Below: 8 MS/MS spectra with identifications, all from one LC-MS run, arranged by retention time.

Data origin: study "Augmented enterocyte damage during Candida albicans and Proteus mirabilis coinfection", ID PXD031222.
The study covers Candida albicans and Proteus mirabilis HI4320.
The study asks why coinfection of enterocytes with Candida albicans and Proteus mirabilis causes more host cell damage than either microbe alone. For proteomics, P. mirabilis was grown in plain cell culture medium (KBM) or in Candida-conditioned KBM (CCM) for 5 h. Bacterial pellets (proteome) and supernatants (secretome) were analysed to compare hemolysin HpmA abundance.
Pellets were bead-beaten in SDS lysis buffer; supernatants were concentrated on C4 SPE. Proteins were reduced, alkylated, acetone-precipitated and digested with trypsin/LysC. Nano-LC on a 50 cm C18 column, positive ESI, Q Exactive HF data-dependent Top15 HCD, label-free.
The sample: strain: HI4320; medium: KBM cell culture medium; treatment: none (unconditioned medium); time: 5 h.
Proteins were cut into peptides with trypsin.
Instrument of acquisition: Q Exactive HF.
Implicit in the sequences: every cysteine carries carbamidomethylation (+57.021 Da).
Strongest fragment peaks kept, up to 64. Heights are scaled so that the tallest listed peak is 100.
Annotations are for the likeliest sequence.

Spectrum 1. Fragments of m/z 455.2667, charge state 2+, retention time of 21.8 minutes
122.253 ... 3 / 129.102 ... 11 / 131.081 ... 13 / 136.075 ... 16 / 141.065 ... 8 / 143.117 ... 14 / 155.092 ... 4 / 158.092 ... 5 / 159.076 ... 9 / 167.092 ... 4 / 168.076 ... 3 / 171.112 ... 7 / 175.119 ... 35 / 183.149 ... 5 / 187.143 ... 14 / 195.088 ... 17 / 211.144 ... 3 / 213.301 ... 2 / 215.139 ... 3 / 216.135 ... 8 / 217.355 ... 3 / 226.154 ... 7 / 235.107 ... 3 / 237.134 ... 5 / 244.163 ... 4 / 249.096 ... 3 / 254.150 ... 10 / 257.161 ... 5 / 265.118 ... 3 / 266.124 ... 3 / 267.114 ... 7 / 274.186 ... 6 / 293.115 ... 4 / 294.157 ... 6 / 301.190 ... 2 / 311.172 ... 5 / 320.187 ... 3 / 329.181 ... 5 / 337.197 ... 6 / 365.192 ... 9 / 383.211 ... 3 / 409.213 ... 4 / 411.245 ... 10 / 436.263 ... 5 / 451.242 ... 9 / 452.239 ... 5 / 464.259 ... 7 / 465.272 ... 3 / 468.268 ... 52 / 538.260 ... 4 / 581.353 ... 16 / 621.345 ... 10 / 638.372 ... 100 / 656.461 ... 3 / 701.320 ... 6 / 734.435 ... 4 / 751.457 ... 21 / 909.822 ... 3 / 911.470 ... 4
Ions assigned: 175.119 y1, 274.186 y2, 411.245 y3, 468.268 y4, 581.353 y5, 638.372 y6, 751.457 y7, 159.076 b2, 329.181 b4, 158.092 y1-NH3, 257.161 y2-NH3, 451.242 y4-NH3, 621.345 y6-NH3, 734.435 y7-NH3, 141.065 b2-H2O, 254.150 b3-H2O, 311.172 b4-H2O, 131.081 a2, 244.163 a3, 143.117 int. IG-CO, 167.092 int. GH-CO, 171.112 int. IG, 187.143 int. TI-CO, 195.088 int. GH, 215.139 int. TI, 237.134 int. HV, 294.157 int. GHV, 365.192 int. GIGH
Best match: GTIGIGHVR (almost certain, 99%)
Elemental formula: C39H68N14O11 | Share of listed intensity explained: 73% | Species: Proteus mirabilis | Order taken from the database: G1-T2

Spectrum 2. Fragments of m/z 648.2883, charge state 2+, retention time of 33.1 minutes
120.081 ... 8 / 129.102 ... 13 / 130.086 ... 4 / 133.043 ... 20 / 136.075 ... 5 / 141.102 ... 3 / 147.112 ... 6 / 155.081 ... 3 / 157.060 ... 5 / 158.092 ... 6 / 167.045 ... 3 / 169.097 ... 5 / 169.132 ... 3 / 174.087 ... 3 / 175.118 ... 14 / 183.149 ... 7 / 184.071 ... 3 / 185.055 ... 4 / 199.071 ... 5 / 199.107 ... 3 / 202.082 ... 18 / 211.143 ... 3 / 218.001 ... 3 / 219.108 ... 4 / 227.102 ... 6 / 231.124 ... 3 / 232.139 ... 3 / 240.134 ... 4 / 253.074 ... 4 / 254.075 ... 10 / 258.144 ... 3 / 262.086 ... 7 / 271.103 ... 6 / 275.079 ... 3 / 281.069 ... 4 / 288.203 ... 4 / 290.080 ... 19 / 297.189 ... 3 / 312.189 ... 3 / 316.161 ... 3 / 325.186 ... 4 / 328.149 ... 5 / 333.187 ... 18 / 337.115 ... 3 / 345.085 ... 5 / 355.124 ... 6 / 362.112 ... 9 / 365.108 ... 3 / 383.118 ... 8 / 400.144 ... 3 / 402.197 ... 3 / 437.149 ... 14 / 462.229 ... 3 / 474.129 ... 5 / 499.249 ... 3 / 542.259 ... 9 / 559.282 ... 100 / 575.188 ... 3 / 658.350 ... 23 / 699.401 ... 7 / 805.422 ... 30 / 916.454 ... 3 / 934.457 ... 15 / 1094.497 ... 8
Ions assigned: 175.118 y1, 232.139 y2, 333.187 y3, 462.229 y4, 559.282 y5, 658.350 y6, 805.422 y7, 934.457 y8, 1094.497 y9, 202.082 b2, 362.112 b3, 158.092 y1-NH3, 316.161 y3-NH3, 542.259 y5-NH3, 916.454 y8-H2O, 184.071 b2-H2O, 185.055 b2-NH3, 345.085 b3-NH3, 474.129 b4-NH3, 174.087 a2, 199.107 int. PE-CO, 227.102 int. PE, 262.086 int. CE-CO, 275.079 int. NC, 290.080 int. CE, 328.149 int. PET, 437.149 int. CEF, 120.081 imm F, 133.043 imm C(cam)
Best match: SNCEFVPETGR (almost certain, 99%)
Elemental formula: C53H82N16O20S | Share of listed intensity explained: 70% | Species: Proteus mirabilis | Order taken from the database: S1-N2

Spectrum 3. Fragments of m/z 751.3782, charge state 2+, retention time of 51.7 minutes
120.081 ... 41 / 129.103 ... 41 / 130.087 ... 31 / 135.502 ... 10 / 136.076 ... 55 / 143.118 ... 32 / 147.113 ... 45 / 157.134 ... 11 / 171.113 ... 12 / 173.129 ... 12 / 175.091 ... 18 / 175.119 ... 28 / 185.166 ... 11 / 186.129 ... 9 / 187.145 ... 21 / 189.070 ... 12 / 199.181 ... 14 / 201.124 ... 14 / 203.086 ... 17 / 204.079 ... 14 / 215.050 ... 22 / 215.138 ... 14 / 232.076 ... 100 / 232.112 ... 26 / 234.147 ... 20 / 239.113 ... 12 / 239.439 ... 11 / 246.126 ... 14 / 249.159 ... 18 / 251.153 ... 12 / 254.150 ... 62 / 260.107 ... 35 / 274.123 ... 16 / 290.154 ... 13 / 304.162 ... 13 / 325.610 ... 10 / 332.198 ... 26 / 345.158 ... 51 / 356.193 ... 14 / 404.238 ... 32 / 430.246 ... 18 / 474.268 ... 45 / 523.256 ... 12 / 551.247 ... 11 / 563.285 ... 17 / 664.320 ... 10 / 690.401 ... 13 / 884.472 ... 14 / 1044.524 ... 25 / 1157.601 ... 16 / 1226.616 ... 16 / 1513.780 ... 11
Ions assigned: 147.113 y1, 690.401 y6, 884.472 y8, 1044.524 y9, 1157.601 y10, 232.076 b2, 345.158 b3, 129.103 y1-H2O, 130.087 y1-NH3, 204.079 a2
Best match: ACLICGHTIESIK (almost certain, 99%)
Elemental formula: C63H108N18O20S2 | Share of listed intensity explained: 30% | Species: Proteus mirabilis | Order taken from the database: A1-C2, G6-H7, T8-I12

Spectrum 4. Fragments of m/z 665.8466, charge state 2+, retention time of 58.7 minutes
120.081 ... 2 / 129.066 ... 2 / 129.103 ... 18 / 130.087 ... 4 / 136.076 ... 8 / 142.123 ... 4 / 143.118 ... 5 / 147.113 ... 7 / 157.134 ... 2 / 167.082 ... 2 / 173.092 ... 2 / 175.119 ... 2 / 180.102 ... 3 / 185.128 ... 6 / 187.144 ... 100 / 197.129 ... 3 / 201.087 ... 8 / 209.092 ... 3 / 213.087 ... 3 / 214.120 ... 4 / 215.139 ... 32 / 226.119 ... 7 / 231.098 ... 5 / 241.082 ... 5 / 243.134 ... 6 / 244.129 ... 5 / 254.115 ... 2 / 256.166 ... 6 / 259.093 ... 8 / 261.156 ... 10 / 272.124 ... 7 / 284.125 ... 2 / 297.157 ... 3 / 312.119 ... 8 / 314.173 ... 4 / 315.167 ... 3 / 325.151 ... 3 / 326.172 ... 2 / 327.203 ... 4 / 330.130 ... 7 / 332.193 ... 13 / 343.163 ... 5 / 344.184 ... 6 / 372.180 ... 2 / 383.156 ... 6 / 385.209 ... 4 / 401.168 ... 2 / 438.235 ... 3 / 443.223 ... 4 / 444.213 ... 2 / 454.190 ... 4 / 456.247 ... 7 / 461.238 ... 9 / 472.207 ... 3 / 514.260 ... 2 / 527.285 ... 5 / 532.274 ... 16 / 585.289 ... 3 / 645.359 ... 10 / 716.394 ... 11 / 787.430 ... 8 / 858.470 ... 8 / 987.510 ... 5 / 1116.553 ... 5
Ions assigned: 147.113 y1, 261.156 y2, 332.193 y3, 461.238 y4, 532.274 y5, 645.359 y6, 716.394 y7, 787.430 y8, 858.470 y9, 987.510 y10, 1116.553 y11, 215.139 b2, 344.184 b3, 129.103 y1-H2O, 130.087 y1-NH3, 244.129 y2-NH3, 315.167 y3-NH3, 443.223 y4-H2O, 444.213 y4-NH3, 514.260 y5-H2O, 197.129 b2-H2O, 326.172 b3-H2O, 187.144 a2, 157.134 int. AL-CO, 173.092 int. EA-CO, 185.128 int. AL, 201.087 int. EA, 214.120 int. AAA, 231.098 int. EE-CO, 241.082 int. EE-H2O, 243.134 int. LE, 254.115 int. EAA-H2O, 256.166 int. AAL, 259.093 int. EE, 272.124 int. EAA, 312.119 int. EEA-H2O, 314.173 int. LAE, 327.203 int. AAAL, 330.130 int. EEA, 343.163 int. EAAA, 372.180 int. LEE, 385.209 int. ALAE, 401.168 int. EEAA
Best match: TLEEAAALAEANK (almost certain, 99%)
Elemental formula: C56H95N15O22 | Share of listed intensity explained: 83% | Species: Proteus mirabilis | Order taken from the database: T1-L2

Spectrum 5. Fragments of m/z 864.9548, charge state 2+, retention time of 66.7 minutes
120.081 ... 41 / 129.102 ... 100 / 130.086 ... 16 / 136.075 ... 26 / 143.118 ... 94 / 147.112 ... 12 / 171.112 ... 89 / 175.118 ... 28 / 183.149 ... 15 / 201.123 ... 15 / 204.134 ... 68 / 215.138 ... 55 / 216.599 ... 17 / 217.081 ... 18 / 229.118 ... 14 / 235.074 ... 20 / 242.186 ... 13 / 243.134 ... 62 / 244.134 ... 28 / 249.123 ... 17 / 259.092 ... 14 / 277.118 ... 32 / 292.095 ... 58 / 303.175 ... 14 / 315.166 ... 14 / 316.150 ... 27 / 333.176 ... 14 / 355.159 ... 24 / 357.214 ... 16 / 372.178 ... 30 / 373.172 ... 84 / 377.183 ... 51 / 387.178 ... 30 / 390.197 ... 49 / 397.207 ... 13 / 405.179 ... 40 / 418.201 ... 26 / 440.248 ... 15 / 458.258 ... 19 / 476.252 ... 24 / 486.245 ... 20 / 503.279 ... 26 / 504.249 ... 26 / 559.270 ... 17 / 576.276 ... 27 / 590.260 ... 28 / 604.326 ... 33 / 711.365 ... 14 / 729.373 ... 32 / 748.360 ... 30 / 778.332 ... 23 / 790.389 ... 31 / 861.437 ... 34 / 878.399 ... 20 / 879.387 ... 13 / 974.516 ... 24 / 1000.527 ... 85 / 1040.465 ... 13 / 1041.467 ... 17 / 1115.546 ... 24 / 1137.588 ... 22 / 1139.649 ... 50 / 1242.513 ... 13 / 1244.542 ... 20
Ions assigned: 147.112 y1, 204.134 y2, 333.176 y3, 390.197 y4, 503.279 y5, 604.326 y6, 790.389 y8, 1000.527 y10, 1115.546 y11, 171.112 b2, 373.172 b4, 729.373 b7, 129.102 y1-H2O, 130.086 y1-NH3, 315.166 y3-H2O, 316.150 y3-NH3, 355.159 b4-H2O, 711.365 b7-H2O, 143.118 a2, 357.214 int. DIK, 397.207 int. PIGE
Best match: AVSDIKDPIGETLGEGK (almost certain, 99%)
Elemental formula: C74H125N19O28 | Share of listed intensity explained: 44% | Order taken from the database: A1-V2, S3-D4, I5-K6, P8-I9, G10-E11
Probably mixed in: IEELSDYVSDSGEQR [z=2] - 175.118 y1, 243.134 b2, 303.175 y2, 372.178 b3, 576.276 y5, 778.332 y7, 1040.465 y9, 1242.513 y11

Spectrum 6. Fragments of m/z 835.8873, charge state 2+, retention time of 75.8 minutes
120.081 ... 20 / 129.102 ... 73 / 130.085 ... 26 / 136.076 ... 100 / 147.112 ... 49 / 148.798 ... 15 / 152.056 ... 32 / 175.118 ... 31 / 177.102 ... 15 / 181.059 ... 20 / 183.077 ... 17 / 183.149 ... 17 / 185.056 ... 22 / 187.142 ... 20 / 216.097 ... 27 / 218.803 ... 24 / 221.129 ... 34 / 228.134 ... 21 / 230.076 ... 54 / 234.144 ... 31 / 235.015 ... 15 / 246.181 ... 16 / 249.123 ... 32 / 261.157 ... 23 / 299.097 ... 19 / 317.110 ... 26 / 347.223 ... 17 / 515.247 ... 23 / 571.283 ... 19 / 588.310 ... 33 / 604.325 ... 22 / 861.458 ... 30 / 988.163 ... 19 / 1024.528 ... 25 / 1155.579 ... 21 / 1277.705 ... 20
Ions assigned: 147.112 y1, 234.144 y2, 347.223 y3, 604.325 y5, 861.458 y8, 1024.528 y9, 1155.579 y10, 230.076 b2, 317.110 b3, 129.102 y1-H2O, 130.085 y1-NH3, 299.097 b3-H2O, 216.097 int. SQ, 136.076 imm Y
Best match: DNSQAMYSGIQEISK (almost certain, 99%)
Elemental formula: C69H111N19O27S | Share of listed intensity explained: 52% | Species: Proteus mirabilis | Order taken from the database: D1-N2, Q4-A5, S8-I10, Q11-E12

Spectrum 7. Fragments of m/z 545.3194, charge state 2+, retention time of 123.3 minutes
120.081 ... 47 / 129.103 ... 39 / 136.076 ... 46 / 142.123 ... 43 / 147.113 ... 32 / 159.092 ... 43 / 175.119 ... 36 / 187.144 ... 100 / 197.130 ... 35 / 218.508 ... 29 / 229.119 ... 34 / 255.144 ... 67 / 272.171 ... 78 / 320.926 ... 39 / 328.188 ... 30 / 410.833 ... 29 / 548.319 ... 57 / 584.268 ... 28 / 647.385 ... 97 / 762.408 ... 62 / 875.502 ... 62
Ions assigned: 175.119 y1, 272.171 y2, 548.319 y4, 647.385 y5, 762.408 y6, 875.502 y7, 255.144 y2-NH3, 197.130 b2-H2O, 187.144 a2, 229.119 int. LD, 328.188 int. LDV, 136.076 imm Y
Best match: ITLDVYLPR (almost certain, 99%)
Elemental formula: C51H84N12O14 | Share of listed intensity explained: 68% | Species: Proteus mirabilis | Order taken from the database: I1-T2, Y6-L7

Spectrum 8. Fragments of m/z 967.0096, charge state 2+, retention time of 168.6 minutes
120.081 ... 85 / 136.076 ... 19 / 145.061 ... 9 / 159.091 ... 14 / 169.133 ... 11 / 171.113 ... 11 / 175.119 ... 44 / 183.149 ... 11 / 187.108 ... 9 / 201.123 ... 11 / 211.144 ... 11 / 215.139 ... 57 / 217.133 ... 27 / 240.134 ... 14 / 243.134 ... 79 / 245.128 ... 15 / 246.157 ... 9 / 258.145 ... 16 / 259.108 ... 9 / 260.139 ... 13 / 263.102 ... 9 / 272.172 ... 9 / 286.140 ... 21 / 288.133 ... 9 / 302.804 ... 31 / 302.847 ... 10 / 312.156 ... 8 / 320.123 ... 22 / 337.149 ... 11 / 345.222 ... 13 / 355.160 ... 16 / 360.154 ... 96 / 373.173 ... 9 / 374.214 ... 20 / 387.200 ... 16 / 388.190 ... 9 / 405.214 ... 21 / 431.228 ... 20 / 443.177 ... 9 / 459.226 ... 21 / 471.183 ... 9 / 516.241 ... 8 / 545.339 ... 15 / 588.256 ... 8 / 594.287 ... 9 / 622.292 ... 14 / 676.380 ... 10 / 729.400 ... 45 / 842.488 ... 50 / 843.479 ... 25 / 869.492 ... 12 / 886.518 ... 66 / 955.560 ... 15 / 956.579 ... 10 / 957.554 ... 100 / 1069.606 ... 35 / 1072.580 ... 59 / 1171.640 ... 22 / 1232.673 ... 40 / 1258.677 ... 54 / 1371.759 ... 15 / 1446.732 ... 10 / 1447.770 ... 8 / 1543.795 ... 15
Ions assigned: 175.119 y1, 374.214 y3, 729.400 y7, 842.488 y8, 955.560 y9, 1069.606 y10, 1232.673 y11, 243.134 b2, 1446.732 b13, 215.139 a2, 360.154 int. PFD, 459.226 int. PFDV, 120.081 imm F, 136.076 imm Y
Best match: IEPFDVYNIIGNAIAQR (almost certain, 98%)
Elemental formula: C88H137N23O26 | Share of listed intensity explained: 41% | Species: Proteus mirabilis | Order taken from the database: I1-E2, P3-V6, G11-A13, A15-Q16
Probably mixed in: LEFNGLSVDAPLMSIVAR [z=2] - 246.157 y2, 345.222 y3, 545.339 y5, 676.380 y6, 886.518 y8, 957.554 y9, 1072.580 y10, 1258.677 y12, 1371.759 y13